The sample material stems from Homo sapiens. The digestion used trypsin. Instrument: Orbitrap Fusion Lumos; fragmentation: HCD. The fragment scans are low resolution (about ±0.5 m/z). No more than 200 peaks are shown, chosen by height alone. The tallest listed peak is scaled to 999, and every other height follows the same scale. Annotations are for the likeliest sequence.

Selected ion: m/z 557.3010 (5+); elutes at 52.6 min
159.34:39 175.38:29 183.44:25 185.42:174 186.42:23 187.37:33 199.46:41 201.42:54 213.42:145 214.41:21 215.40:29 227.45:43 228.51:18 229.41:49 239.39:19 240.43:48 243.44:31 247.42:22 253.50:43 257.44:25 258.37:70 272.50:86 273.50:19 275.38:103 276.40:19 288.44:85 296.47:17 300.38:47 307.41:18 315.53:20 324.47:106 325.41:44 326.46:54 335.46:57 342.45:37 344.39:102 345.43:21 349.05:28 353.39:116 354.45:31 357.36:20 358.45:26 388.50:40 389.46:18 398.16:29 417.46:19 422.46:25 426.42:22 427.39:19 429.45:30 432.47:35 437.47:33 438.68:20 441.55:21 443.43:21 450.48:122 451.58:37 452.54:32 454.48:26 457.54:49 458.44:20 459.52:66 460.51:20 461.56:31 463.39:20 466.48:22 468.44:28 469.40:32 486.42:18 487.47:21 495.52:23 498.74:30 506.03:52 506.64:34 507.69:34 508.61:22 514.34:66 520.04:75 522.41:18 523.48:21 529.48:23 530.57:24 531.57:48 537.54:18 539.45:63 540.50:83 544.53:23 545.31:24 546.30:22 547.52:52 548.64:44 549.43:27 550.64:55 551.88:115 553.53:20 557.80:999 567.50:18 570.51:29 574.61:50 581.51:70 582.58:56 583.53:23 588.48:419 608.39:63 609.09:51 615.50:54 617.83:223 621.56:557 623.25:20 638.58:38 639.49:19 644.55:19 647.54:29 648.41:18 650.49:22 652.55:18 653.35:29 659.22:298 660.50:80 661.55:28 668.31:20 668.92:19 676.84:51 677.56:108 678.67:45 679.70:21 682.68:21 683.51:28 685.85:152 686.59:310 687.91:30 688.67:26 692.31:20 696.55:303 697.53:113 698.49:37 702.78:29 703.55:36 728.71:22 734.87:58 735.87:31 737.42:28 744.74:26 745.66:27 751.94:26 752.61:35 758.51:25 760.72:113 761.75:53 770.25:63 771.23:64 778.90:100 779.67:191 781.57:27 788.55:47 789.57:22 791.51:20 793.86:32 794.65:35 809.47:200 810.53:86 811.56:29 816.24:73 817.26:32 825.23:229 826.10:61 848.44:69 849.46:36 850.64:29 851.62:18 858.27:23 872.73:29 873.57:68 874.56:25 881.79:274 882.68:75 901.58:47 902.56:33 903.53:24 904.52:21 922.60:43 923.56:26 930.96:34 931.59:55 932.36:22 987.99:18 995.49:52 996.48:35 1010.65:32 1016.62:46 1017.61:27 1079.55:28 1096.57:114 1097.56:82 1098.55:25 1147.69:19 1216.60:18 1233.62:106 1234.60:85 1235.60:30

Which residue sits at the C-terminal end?
Lysine (K).

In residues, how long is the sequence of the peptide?
The peptide is 25 residues long.

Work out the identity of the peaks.
275.38: y2
388.50: y3
459.52: y4
530.57: y5
873.57: y9
506.03: y10²⁺
1147.69: y11
574.61: y11²⁺
760.72: y14²⁺
825.23: y15²⁺
881.79: y16²⁺
778.90: y21³⁺
240.43: b2
353.39: b3
450.48: b4
581.51: b5
696.55: b6
258.37: y2-NH3
809.47: b7 or b14-H2O²⁺
354.45: b3 isotope
451.58: b4 isotope
460.51: y4 isotope
697.53: b6 isotope
874.56: y9 isotope

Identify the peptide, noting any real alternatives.
#1 (-17.03)-QKLPMDLLVLEDEKHHGAQSAALQK (prob. 90%)

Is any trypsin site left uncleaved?
2 left uncut: after K2 and K14.

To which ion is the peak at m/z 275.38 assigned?
The ion observed at m/z 275.38 is y2. It represents the last 2 residues (QK), charge 1+.

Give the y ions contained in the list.
y2, y3, y4, y5, y9, y10, y11, y14, y15, y16 and y21.

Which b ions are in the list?
b2, b3, b4, b5 and b6.